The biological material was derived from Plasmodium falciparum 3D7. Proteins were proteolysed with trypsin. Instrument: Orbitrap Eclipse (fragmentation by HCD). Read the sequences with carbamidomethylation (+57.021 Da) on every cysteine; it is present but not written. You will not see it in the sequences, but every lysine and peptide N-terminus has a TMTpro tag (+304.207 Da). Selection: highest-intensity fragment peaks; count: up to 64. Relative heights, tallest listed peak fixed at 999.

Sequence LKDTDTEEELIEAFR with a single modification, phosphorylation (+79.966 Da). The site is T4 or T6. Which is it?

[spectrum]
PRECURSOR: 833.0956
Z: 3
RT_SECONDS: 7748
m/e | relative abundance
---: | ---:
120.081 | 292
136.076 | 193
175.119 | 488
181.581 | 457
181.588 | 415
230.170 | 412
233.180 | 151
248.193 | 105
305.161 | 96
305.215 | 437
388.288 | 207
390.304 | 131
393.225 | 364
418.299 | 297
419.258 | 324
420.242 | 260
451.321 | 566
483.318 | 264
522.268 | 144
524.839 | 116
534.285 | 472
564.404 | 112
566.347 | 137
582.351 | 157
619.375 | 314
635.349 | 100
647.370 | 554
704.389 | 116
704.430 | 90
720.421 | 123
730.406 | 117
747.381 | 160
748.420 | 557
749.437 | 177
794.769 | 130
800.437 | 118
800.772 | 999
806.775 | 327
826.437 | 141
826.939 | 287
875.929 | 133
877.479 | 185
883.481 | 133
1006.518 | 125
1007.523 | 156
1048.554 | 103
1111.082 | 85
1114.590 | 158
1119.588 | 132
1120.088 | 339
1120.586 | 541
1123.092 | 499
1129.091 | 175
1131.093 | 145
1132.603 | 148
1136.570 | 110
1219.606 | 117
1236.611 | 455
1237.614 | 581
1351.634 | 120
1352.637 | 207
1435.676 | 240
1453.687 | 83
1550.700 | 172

Fits T4, not T6: y10 at 1236.611 and y11 at 1351.634. So it is T4: LKDT[Phospho]DTEEELIEAFR.

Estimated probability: 99%
Peak annotations:
imm. F: 120.081
y1: 175.119
y2-17: 305.161
cleaved tag: 305.215
a1: 390.304
y3: 393.225
b1: 418.299
b3^2+: 483.318
y4: 522.268
b4-98^2+: 524.839
b5-98^2+: 582.351
y5: 635.349
p-98^3+: 800.437
b9-98^2+: 826.437
y7: 877.479
y8: 1006.518
y8 M+1: 1007.523
y10: 1236.611
y10 M+1: 1237.614
y11: 1351.634